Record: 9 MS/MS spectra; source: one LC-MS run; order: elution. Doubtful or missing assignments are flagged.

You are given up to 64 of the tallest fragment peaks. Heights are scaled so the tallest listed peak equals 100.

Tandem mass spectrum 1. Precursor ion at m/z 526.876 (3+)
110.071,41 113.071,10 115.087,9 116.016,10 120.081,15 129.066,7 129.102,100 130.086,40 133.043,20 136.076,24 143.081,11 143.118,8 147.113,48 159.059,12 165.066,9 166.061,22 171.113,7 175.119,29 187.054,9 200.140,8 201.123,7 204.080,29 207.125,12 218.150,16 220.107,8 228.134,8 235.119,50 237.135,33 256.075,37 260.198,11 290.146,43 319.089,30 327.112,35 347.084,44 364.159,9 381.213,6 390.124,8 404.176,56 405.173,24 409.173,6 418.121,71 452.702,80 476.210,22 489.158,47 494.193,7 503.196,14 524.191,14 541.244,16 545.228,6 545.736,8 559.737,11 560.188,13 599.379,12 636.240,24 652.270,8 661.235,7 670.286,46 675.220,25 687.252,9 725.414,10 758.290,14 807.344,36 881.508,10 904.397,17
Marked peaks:
110.071: H immonium
115.087: internal AA-28
129.102: y1-18
130.086: y1-17
133.043: C(cam) immonium
136.076: Y immonium
143.081: internal AA
147.113: y1
159.059: a1
187.054: b1
200.140: y2-18
201.123: y2-17
207.125: internal PH-28
218.150: y2
235.119: internal PH
319.089: a2
347.084: b2
364.159: internal PHE
381.213: y3
390.124: a3
404.176: y6(2+)
418.121: b3
452.702: y7(2+)
489.158: b4
524.191: internal PHEC[+57.0215]
541.244: y4
545.736: y9(2+)
652.270: y5-18
670.286: y5
675.220: b6
687.252: internal PHEC[+57.0215]Y
758.290: internal PHEC[+57.0215]YA
807.344: y6
904.397: y7
Top hit: [+26.0157]-C[+57.0215]C[+57.0215]AAADPHEC[+57.0215]YAK [0.90]
Modifications: an acetaldehyde adduct on the N-terminus, carbamidomethylation on C1, carbamidomethylation on C2 and carbamidomethylation on C10
Cleavages seen: 11 of 12
Observed mass: 1577.606 Da

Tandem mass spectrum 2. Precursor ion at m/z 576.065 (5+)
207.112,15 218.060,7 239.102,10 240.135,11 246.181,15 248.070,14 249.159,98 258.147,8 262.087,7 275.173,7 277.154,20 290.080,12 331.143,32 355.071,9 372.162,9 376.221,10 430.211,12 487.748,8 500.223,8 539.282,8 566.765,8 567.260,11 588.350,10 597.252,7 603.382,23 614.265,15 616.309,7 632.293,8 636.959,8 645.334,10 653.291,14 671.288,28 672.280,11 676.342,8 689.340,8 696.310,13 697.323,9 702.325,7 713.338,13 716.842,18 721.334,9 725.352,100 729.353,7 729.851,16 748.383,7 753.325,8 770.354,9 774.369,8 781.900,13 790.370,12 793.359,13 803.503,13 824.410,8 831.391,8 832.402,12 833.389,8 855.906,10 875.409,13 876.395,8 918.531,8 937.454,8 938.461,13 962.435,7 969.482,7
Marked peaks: -
Top hit: unknown
Observed mass: 2875.289 Da

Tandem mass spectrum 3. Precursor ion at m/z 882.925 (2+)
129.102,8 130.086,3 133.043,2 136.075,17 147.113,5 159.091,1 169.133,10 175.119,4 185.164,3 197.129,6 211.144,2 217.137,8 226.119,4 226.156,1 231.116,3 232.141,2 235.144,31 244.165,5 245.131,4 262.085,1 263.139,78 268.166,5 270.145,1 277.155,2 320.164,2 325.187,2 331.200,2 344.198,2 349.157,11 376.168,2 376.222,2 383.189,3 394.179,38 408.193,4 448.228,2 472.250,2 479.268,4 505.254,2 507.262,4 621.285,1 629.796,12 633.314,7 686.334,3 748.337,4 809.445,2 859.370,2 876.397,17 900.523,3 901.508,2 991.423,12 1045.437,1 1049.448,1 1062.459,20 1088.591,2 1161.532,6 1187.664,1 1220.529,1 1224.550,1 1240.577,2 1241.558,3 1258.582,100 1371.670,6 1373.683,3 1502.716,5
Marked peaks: -
Top hit: no peptide assigned
Observed mass: 1763.835 Da

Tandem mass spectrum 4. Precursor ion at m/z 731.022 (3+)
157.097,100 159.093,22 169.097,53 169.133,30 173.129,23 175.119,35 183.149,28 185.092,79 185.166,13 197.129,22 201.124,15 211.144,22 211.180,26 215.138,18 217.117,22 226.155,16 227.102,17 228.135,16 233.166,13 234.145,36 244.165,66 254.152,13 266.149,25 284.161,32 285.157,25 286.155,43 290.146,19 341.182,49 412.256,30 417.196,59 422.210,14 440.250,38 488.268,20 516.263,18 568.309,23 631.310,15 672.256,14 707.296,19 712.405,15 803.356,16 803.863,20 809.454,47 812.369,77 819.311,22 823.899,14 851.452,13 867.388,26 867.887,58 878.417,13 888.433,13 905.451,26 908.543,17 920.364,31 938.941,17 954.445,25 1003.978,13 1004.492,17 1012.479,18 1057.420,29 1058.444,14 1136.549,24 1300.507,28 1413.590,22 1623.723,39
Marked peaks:
157.097: a2
169.133: internal PV-28
183.149: internal PI-28
185.092: b2
197.129: internal PV
211.144: internal PI
217.117: y2-17
234.145: y2
266.149: b3-18
284.161: b3
341.182: b4
422.210: y4
440.250: b5
568.309: b6
672.256: y6
707.296: y12(2+)
803.356: y14-18(2+)
803.863: y14-17(2+)
812.369: y14(2+)
867.388: y15-18(2+)
867.887: y15-17(2+)
920.364: y8
954.445: y17(2+)
1003.978: y18(2+)
1057.420: y9
1300.507: y11
1413.590: y12
1623.723: y14
Top hit: SPVGVQPILNEHTFC[+47.9847]VGMSK [0.85]
Modifications: trioxidation on C15
Cleavages seen: 12 of 19
Observed mass: 2190.044 Da

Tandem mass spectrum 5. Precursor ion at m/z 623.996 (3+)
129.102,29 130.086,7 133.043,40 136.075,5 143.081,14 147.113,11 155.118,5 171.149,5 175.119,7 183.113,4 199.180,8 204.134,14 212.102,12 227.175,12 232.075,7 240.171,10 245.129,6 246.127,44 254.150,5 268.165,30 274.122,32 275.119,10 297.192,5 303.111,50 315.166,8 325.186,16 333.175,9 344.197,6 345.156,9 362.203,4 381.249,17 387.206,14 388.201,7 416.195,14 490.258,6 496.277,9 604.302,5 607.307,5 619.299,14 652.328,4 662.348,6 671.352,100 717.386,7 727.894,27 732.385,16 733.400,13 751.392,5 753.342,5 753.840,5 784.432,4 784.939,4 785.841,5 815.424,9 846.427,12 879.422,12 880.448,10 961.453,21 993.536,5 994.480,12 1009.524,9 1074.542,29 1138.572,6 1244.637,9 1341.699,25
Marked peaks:
129.102: y1-18
130.086: y1-17
133.043: C(cam) immonium
143.081: b2
147.113: y1
199.180: internal LL-28
204.134: y2
227.175: internal LL
232.075: internal AC[+57.0215]
240.171: internal PK[+42.0106]-28
246.127: internal C[+57.0215]L-28
268.165: internal PK[+42.0106]
274.122: internal C[+57.0215]L
275.119: a3
303.111: b3
315.166: y3-18
333.175: y3
345.156: internal AC[+57.0215]L
381.249: internal LPK[+42.0106]
387.206: internal C[+57.0215]LL
388.201: a4
416.195: b4
496.277: internal PK[+42.0106]LD
604.302: y5
662.348: y11-18(2+)
671.352: y11(2+)
717.386: y6
727.894: y12(2+)
784.432: y13(2+)
784.939: y13(2+) iso1
846.427: y7
961.453: y8
1074.542: y9
1244.637: y10
1341.699: y11
Top hit: AAC[+57.0215]LLPK[+42.0106]LDELRDEGK [0.90]
Modifications: carbamidomethylation on C3 and acetylation on K7
Cleavages seen: 13 of 15
Observed mass: 1868.966 Da

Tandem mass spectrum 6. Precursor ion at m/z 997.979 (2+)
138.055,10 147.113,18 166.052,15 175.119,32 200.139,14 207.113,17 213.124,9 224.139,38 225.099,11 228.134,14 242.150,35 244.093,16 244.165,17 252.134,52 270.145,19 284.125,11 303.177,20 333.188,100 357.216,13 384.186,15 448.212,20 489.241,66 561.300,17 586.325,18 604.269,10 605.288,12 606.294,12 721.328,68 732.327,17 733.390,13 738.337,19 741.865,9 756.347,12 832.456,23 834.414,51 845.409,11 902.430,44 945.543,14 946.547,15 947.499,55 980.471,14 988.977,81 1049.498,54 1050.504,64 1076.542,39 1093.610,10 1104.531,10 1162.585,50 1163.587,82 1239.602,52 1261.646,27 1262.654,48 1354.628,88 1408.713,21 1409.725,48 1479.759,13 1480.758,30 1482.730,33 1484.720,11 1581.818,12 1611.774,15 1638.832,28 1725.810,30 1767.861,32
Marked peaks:
175.119: y1
200.139: internal LN-28
228.134: internal LN
242.150: a2
244.093: internal NE
252.134: b2-18
270.145: b2
333.188: y3
384.186: b3
448.212: y4
561.300: y5
721.328: y6
738.337: b6-18
741.865: y12(2+)
756.347: b6
834.414: y7
947.499: y8
988.977: p-18(2+)
1076.542: y9
1239.602: y10
1354.628: y11
1482.730: y12
1611.774: y13
1725.810: y14
Top hit: [+42.0106]-NLNEKDYELLC[+57.0215]LDGTR [0.85]
Modifications: acetylation on the N-terminus and carbamidomethylation on C11
Cleavages seen: 13 of 15
Observed mass: 1993.943 Da

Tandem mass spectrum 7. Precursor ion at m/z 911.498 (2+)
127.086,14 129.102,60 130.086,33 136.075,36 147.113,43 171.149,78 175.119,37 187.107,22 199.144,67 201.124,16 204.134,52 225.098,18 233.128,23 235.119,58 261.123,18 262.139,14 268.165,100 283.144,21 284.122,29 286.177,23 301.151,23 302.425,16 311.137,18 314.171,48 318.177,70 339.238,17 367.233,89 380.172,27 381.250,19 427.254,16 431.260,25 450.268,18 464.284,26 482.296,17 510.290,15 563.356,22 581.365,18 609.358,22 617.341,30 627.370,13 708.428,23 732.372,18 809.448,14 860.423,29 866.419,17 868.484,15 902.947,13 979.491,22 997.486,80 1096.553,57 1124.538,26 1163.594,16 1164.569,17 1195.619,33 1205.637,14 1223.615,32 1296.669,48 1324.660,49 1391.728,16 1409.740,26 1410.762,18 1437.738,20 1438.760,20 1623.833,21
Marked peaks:
129.102: y1-18
130.086: y1-17
147.113: y1
171.149: a2
187.107: y2-17
199.144: b2
204.134: y2
268.165: b3-18
286.177: b3
301.151: y3-17
318.177: y3
367.233: b4-18
431.260: y4
609.358: b6-18
617.341: y5
627.370: b6
708.428: b7-18
732.372: y6
860.423: y7
997.486: y8
1096.553: y9
1195.619: y10
1205.637: b11
1324.660: y11
1391.728: b12
1437.738: y12
1623.833: y14
Top hit: VVSVLT[+27.9949]VVHQDWLNGK [0.85]
Modifications: formylation on T6
Cleavages seen: 14 of 15
Observed mass: 1820.981 Da

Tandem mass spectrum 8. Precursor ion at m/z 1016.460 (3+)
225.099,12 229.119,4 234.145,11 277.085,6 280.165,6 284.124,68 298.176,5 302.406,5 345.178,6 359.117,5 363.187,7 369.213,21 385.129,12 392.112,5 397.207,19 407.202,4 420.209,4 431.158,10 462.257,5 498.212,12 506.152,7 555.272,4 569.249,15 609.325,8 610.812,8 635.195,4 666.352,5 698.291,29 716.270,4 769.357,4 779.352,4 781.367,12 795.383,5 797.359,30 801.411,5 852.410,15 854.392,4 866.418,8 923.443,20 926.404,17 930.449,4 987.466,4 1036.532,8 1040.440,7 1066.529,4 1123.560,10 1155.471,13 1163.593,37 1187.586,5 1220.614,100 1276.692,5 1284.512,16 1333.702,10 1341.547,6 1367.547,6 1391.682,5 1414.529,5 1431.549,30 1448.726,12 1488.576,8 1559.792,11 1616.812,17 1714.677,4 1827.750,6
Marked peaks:
225.099: b2
229.119: internal EV
234.145: y2
277.085: internal EM[+15.9949]
280.165: internal LPS-18
284.124: internal PAD
298.176: internal LPS
345.178: y3-18
359.117: internal END
363.187: y3
369.213: internal PSLA
385.129: b3
392.112: internal DEM[+15.9949]
397.207: internal PADL
431.158: internal M[+15.9949]PAD
462.257: y4
498.212: b4
506.152: internal NDEM[+15.9949]
569.249: b5
609.325: y5
610.812: y11(2+)
698.291: b6
779.352: b7-18
781.367: y6
797.359: b7
852.410: y7
923.443: y8
926.404: b8
1036.532: y9
1040.440: b9
1123.560: y10
1155.471: b10
1220.614: y11
1284.512: b11
1333.702: y12
1367.547: b12-64
1414.529: b12-17
1431.549: b12
1448.726: y13
1616.812: y15
1714.677: b15
1827.750: b16
Top hit: SHC[+57.0215]IAEVENDEM[+15.9949]PADLPSLAAD[+57.0215]FVESK [0.75]
Observed mass: 3046.358 Da

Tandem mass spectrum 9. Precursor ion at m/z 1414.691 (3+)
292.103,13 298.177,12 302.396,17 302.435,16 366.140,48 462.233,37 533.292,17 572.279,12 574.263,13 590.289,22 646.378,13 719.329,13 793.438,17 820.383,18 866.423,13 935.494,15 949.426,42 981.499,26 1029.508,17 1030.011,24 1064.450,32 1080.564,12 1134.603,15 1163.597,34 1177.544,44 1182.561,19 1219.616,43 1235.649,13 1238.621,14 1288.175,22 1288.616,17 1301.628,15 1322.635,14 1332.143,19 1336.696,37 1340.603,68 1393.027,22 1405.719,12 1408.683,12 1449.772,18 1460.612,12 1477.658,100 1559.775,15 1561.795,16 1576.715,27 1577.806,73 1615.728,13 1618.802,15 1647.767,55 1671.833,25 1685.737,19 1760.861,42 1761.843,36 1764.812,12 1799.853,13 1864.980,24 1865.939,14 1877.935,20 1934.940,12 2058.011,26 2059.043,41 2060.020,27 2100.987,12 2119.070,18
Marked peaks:
298.177: internal VTP
462.233: y3
572.279: y4-18
590.289: y4
719.329: y5
820.383: y6
949.426: y7
1029.508: y17(2+)
1030.011: y17(2+) iso1
1064.450: y8
1177.544: y9
1238.621: y21(2+)
1288.616: y34(3+)
1340.603: y10
1408.683: p-18(3+)
1460.612: y11-17
1477.658: y11
1576.715: y12
1618.802: b15-17
1647.767: y13
1760.861: y14
2058.011: y17
Top hit: LKHLIVTPSGC[+57.0215]GEQN[+0.9840]MIGM[+15.9949]TPTVIAVHYLDETEQWEK [0.30]; else LKHLIVTPSGC[+57.0215]GEQNM[+15.9949]IGMTPTVIAVHYLDETEQWEK via the M+1 peak [0.30]; else LKHLIVTPSGC[+57.0215]GEQ[+0.9840]NMIGM[+15.9949]TPTVIAVHYLDETEQWEK [0.15]; else LKHLIVTPSGC[+57.0215]GEQNMIGM[+15.9949]TPTVIAVHYLDETEQWEK via the M+1 peak [0.10]
Observed mass: 4241.051 Da

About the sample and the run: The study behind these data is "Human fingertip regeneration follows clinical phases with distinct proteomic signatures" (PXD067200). Sample organism: Homo sapiens. For digestion, trypsin was used. Instrument for these spectra: Q Exactive HF.